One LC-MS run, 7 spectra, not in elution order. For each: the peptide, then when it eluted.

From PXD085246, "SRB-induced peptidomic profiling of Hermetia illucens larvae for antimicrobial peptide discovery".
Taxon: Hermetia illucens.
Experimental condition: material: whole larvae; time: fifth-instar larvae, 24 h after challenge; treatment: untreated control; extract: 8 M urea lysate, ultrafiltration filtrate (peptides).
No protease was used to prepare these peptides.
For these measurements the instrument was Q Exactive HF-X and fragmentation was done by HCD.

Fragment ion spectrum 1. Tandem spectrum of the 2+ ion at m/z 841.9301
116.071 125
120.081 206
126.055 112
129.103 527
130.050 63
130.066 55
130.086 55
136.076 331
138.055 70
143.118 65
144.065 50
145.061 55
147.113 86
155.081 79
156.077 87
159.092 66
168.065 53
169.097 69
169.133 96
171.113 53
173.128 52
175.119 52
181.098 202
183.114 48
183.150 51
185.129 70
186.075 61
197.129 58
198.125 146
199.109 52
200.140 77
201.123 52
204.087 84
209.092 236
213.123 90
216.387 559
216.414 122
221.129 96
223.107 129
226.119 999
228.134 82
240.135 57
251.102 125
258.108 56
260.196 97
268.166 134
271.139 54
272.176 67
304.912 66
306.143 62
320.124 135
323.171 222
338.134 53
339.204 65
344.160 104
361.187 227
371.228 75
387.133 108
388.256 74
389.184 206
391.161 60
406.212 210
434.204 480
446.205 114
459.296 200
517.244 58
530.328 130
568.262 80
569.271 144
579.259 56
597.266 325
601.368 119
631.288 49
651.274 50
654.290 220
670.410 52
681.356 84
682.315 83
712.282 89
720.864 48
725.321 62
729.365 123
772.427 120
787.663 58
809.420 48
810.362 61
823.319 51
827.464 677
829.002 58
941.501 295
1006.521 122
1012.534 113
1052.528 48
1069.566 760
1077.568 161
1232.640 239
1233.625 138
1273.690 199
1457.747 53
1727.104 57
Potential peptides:
1) QPPQYGANPEAAAQIK (firm, 99%)
Fragment ions:
147.113: y(1)
260.196: y(2)
388.256: y(3)
459.296: y(4)
530.328: y(5)
601.368: y(6)
827.464: y(8)
941.501: y(9)
1012.534: y(10)
1069.566: y(11)
1232.640: y(12)
1457.747: y(14)
729.365: y(14)²⁺
226.119: b(2)
323.171: b(3)
129.103: y(1)-H2O
130.086: y(1)-NH3
371.228: y(3)-NH3
1052.528: y(11)-NH3
720.864: y(14)-NH3²⁺
209.092: b(2)-NH3
306.143: b(3)-NH3
434.204: b(4)-NH3
597.266: b(5)-NH3
654.290: b(6)-NH3
725.321: b(7)-NH3
198.125: a(2)
271.139: AAQ internal
389.184: PQY internal
446.205: PQYG internal
517.244: PQYGA internal
631.288: PQYGAN internal
136.076: imm. Y
tR = 46.5 min

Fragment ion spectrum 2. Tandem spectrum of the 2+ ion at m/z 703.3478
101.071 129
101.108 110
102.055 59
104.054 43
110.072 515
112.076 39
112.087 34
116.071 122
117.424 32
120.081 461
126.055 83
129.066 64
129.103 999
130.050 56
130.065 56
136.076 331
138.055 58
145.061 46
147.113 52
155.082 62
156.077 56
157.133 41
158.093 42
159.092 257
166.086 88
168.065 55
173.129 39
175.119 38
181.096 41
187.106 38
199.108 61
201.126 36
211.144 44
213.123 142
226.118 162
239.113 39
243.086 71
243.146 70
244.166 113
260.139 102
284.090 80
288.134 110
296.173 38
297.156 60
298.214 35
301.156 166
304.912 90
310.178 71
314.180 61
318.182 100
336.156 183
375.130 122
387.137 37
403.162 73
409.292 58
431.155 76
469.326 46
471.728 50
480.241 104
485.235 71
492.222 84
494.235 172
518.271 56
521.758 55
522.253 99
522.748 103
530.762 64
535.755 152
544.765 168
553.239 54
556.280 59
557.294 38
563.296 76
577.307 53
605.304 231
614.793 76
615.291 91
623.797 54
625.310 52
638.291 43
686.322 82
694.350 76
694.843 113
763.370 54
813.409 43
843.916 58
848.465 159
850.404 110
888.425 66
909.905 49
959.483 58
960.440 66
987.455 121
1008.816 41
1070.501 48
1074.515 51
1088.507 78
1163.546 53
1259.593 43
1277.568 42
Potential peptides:
1) KNAGFSTGSHTWL (firm, 99%)
Fragment ions:
318.182: y(2)
556.280: y(4)
888.425: y(8)
1163.546: y(11)
1277.568: y(12)
243.146: b(2)
314.180: b(3)
518.271: b(5)
605.304: b(6)
763.370: b(8)
850.404: b(9)
987.455: b(10)
494.235: b(10)²⁺
1088.507: b(11)
544.765: b(11)²⁺
625.310: y(5)-H2O
1074.515: y(10)-H2O
1259.593: y(12)-H2O
226.118: b(2)-NH3
296.173: b(3)-H2O
297.156: b(3)-NH3
485.235: b(10)-H2O²⁺
1070.501: b(11)-H2O
535.755: b(11)-H2O²⁺
101.108: a(1)
577.307: a(6)
694.350: precursor-H2O²⁺
694.843: precursor-NH3²⁺
336.156: FST internal
110.072: imm. H
120.081: imm. F
159.092: imm. W
tR = 37.8 min

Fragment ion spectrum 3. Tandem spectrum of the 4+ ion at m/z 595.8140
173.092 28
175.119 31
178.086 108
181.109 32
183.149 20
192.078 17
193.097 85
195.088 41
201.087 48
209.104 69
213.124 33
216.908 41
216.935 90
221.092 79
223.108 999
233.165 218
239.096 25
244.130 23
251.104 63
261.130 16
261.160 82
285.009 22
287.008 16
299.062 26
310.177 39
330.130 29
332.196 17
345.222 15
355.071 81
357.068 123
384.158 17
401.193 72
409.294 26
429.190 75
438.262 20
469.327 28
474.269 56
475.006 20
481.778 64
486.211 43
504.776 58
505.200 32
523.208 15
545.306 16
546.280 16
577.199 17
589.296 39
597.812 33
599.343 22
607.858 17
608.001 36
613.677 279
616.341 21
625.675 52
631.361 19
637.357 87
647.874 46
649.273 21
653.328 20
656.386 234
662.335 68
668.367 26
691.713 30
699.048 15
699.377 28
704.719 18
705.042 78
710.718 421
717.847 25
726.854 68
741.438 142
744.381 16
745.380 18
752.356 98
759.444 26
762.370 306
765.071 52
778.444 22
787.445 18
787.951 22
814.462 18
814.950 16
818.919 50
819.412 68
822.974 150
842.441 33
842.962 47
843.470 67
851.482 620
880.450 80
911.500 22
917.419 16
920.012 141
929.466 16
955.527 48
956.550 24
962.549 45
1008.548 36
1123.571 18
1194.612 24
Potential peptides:
1) SYGYAHGYGIPIWRKKRAEQ (firm, 99%)
Fragment ions:
631.361: y(5)
759.444: y(6)
607.858: y(9)²⁺
656.386: y(10)²⁺
741.438: y(12)²⁺
822.974: y(13)²⁺
851.482: y(14)²⁺
920.012: y(15)²⁺
613.677: y(15)³⁺
955.527: y(16)²⁺
637.357: y(16)³⁺
691.713: y(17)³⁺
710.718: y(18)³⁺
765.071: y(19)³⁺
251.104: b(2)
745.380: b(19)³⁺
330.130: y(3)-NH3
599.343: y(9)-NH3²⁺
647.874: y(10)-NH3²⁺
814.462: y(13)-NH3²⁺
842.962: y(14)-NH3²⁺
911.500: y(15)-NH3²⁺
1008.548: b(17)-H2O²⁺
223.108: a(2)
173.092: AE-CO internal
181.109: AH-CO internal
193.097: YG-CO internal
195.088: HG internal
201.087: AE internal
209.104: AH internal
221.092: YG internal
384.158: YGY internal
429.190: GYAH internal
843.470: y(14)-NH3²⁺ M+1
tR = 29.4 min

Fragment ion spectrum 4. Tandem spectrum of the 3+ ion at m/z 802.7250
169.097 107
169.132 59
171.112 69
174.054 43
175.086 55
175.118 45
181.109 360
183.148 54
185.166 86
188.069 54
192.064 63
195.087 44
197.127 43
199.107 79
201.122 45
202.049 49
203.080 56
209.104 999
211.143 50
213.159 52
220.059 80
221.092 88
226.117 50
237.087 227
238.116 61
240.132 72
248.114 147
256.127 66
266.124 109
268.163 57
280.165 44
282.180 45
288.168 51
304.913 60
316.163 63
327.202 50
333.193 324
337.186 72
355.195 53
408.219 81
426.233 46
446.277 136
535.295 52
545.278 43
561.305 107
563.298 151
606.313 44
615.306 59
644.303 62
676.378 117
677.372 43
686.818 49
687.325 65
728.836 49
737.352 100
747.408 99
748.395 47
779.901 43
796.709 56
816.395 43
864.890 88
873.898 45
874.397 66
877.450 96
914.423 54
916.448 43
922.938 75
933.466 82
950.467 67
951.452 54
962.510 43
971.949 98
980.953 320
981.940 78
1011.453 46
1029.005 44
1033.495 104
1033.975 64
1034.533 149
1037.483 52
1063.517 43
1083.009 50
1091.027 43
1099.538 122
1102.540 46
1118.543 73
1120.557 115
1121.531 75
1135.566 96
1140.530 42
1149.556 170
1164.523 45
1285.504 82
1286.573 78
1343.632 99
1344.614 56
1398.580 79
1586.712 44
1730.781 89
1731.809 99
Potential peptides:
1) HAGPTVIGSGWGHDTWSVDLWK (firm, 99%)
Fragment ions:
333.193: y(2)
446.277: y(3)
561.305: y(4)
747.408: y(6)
933.466: y(7)
1034.533: y(8)
1149.556: y(9)
1343.632: y(11)
1586.712: y(13)
1730.781: y(15)
1099.538: y(20)²⁺
209.104: b(2)
266.124: b(3)
563.298: b(6)
676.378: b(7)
877.450: b(10)
1063.517: b(11)
1120.557: b(12)
686.818: b(14)²⁺
737.352: b(15)²⁺
873.898: b(17)²⁺
980.953: b(19)²⁺
1037.483: b(20)²⁺
316.163: y(2)-NH3
916.448: y(7)-NH3
1091.027: y(20)-NH3²⁺
248.114: b(3)-H2O
545.278: b(6)-H2O
1102.540: b(12)-H2O
864.890: b(17)-H2O²⁺
914.423: b(18)-H2O²⁺
971.949: b(19)-H2O²⁺
1121.531: b(21)-H2O²⁺
181.109: a(2)
535.295: a(6)
796.709: precursor-H2O³⁺
171.112: IG internal
185.166: VI-CO internal
195.087: GH internal
199.107: PT internal
201.122: TV internal
213.159: VI internal
226.117: AGP internal
687.325: b(14)²⁺ M+1
874.397: b(17)²⁺ M+1
tR = 65.9 min

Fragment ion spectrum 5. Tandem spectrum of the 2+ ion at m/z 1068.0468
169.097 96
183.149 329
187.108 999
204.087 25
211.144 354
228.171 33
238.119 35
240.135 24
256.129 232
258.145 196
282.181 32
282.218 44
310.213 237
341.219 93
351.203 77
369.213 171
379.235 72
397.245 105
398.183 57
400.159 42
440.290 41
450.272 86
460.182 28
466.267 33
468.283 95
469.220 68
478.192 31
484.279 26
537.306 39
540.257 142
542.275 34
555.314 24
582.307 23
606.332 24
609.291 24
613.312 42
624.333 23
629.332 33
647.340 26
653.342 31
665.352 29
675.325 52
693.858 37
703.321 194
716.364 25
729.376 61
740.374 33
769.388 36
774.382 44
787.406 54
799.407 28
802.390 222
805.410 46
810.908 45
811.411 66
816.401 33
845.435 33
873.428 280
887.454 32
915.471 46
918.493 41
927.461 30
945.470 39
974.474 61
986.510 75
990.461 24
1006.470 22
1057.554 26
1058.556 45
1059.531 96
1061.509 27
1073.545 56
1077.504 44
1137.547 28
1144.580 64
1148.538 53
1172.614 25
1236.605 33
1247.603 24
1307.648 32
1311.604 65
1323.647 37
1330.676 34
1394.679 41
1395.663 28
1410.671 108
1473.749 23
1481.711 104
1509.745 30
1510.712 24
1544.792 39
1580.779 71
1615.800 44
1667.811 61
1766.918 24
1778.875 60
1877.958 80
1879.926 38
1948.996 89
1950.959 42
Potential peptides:
1) SAPIVSSYSALPYHAAYVAPA (firm, 99%)
Fragment ions:
187.108: y(2)
258.145: y(3)
799.407: y(8)
1059.531: y(10)
1172.614: y(11)
1330.676: y(13)
1580.779: y(15)
1667.811: y(16)
256.129: b(3)
369.213: b(4)
468.283: b(5)
555.314: b(6)
805.410: b(8)
1473.749: b(14)
1544.792: b(15)
1615.800: b(16)
1778.875: b(17)
1877.958: b(18)
1948.996: b(19)
169.097: y(2)-H2O
240.135: y(3)-H2O
238.119: b(3)-H2O
351.203: b(4)-H2O
450.272: b(5)-H2O
537.306: b(6)-H2O
624.333: b(7)-H2O
787.406: b(8)-H2O
945.470: b(10)-H2O
1058.556: b(11)-H2O
341.219: a(4)
440.290: a(5)
282.181: API internal
310.213: PIV internal
397.245: PIVS internal
398.183: PYH internal
469.220: PYHA internal
484.279: PIVSS internal
540.257: PYHAA internal
647.340: PIVSSY internal
703.321: PYHAAY internal
tR = 65.7 min

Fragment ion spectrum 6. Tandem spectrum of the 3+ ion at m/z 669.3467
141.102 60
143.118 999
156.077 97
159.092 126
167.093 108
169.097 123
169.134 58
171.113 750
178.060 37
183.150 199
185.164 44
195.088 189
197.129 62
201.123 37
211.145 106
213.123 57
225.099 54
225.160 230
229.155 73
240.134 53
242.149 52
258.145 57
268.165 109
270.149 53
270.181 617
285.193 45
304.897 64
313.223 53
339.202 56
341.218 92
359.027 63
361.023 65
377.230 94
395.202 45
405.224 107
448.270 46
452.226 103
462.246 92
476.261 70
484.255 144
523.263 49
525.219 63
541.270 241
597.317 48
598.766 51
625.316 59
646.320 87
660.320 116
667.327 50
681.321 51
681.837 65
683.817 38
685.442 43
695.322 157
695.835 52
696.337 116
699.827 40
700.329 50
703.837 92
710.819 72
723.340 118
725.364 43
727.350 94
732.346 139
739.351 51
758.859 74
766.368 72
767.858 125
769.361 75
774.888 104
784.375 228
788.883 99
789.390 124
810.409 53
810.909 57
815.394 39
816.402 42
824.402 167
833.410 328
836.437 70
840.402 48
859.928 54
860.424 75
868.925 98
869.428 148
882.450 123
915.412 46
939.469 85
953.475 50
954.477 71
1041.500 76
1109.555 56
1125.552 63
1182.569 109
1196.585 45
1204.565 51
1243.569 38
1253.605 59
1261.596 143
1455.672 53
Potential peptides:
1) GLVAPLGHGYSGLGWGHSGLA (firm, 99%)
Fragment ions:
484.255: y(5)
541.270: y(6)
727.350: y(7)
784.375: y(8)
954.477: y(10)
1041.500: y(11)
1204.565: y(12)
1261.596: y(13)
699.827: y(14)²⁺
1455.672: y(15)
833.410: y(17)²⁺
868.925: y(18)²⁺
171.113: b(2)
270.181: b(3)
341.218: b(4)
1109.555: b(12)
242.149: y(3)-H2O
523.263: y(6)-H2O
766.368: y(8)-H2O
1243.569: y(13)-H2O
824.402: y(17)-H2O²⁺
859.928: y(18)-H2O²⁺
143.118: a(2)
313.223: a(4)
141.102: AP-CO internal
167.093: GH-CO internal
169.097: AP internal
183.150: PL-CO internal
195.088: GH internal
211.145: PL internal
225.099: HS internal
240.134: SGL-H2O internal
258.145: SGL internal
268.165: VAP internal
339.202: APLG internal
395.202: HSGL internal
405.224: PLGH internal
462.246: PLGHG internal
159.092: imm. W
700.329: y(14)²⁺ M+1
860.424: y(18)-H2O²⁺ M+1
869.428: y(18)²⁺ M+1
tR = 63.5 min

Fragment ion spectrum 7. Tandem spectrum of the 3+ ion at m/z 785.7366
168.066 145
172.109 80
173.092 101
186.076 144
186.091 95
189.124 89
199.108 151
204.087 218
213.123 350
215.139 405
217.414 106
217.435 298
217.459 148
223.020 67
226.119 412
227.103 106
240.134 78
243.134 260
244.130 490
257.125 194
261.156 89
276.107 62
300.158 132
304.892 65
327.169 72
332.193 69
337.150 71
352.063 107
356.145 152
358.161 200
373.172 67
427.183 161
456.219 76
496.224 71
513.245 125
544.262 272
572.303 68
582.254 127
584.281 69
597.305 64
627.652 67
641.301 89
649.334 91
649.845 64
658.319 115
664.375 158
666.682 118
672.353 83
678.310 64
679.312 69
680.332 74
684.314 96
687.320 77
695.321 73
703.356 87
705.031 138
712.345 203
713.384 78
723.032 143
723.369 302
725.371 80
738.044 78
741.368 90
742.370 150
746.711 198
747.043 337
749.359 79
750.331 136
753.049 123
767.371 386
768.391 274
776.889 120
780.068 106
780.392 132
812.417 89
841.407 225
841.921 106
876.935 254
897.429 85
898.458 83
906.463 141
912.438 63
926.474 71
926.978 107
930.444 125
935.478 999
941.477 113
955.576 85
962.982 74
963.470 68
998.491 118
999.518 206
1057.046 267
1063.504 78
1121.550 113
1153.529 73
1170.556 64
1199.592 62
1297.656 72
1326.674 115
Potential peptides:
1) IEDKPEEAKEKKEEKPEEAV (firm, 99%)
Fragment ions:
189.124: y(2)
544.262: y(5)
672.353: y(6)
930.444: y(8)
935.478: y(16)²⁺
999.518: y(17)²⁺
666.682: y(17)³⁺
1057.046: y(18)²⁺
705.031: y(18)³⁺
1121.550: y(19)²⁺
243.134: b(2)
358.161: b(3)
712.345: b(6)
841.407: b(7)
912.438: b(8)
1297.656: b(11)
649.334: b(11)²⁺
713.384: b(12)²⁺
906.463: b(15)²⁺
300.158: y(3)-H2O
926.474: y(16)-H2O²⁺
926.978: y(16)-NH3²⁺
695.321: b(6)-NH3
215.139: a(2)
780.068: precursor-NH3³⁺
356.145: PEE internal
373.172: EDK internal
427.183: PEEA internal
684.314: PEEAKE internal
tR = 10.1 min